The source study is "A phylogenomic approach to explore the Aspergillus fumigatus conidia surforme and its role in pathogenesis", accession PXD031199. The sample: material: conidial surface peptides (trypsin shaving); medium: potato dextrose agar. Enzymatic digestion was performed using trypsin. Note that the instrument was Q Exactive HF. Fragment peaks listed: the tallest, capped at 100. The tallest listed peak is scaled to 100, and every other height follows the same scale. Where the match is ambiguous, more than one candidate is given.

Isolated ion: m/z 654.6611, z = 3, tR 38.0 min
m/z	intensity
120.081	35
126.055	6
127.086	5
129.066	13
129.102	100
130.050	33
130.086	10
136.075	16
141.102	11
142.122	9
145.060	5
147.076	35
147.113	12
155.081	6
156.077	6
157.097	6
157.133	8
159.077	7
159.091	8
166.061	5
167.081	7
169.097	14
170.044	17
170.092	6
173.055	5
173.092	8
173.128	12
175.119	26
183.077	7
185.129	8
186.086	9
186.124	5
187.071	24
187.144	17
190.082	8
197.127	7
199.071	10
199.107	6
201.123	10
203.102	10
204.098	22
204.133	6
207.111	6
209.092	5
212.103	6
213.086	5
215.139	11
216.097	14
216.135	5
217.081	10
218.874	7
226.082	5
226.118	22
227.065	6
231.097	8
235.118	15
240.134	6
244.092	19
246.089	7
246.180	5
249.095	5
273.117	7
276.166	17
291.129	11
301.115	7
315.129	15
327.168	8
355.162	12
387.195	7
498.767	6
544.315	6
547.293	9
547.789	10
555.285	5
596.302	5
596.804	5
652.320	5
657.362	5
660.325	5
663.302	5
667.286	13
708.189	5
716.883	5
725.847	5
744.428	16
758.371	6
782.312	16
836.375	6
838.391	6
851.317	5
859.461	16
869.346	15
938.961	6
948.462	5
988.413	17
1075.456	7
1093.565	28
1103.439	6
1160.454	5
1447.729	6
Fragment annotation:
* 175.119 = y1
* 544.315 = y5
* 744.428 = y7
* 859.461 = y8
* 498.767 = y9^2+
* 1093.565 = y10
* 547.293 = y10^2+
* 1447.729 = y14
* 215.139 = b2
* 387.195 = b4
* 197.127 = b2-H2O
* 187.144 = a2
Top candidate: ITDGQPAGEPHDTVANAIR (90%)
PTMs: none | Mass error: +0.6 ppm | Matched intensity: 14% | Bonds covered: 9 of 18 | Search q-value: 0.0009